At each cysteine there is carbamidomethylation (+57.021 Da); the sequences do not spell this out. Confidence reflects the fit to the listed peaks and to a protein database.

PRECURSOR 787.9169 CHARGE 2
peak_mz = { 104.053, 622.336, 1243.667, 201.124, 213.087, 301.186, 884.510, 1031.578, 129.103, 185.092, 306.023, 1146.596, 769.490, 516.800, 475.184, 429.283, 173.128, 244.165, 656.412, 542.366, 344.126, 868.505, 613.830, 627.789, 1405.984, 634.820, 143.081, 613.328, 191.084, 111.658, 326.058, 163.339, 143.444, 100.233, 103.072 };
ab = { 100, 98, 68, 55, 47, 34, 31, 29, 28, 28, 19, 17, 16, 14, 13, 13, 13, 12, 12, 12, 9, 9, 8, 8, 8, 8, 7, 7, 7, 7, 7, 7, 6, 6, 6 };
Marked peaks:
244.165,y2
301.186,y3
429.283,y4
542.366,y5
656.412,y6
769.490,y7
884.510,y8
1031.578,y9
1146.596,y10
1243.667,y11
622.336,y11++
201.124,b2
129.103,y1-H2O
613.328,y11-H2O++
613.830,y11-NH3++
173.128,a2
185.092,int(PD-CO)
213.087,int(PD)
344.126,int(MPD)
475.184,int(PDFD)
104.053,immonium M
Assignment: ISMPDFDLNLKGPK, probability 0.99
PTMs: none
Formula: C71H115N17O21S
Calculated mass: 1573.8174 Da
Mass error: +1.2 ppm
Observed mass: 1573.819 Da
Residues the ladder does not order: I1-S2, P13-K14

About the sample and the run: The sample material stems from Homo sapiens. Recorded for this sample: run type: fraction series; material: kidney cortex biopsy, pooled; fraction: gel slice 01. Proteolytic enzyme: trypsin. Instrument of acquisition: Q Exactive HF.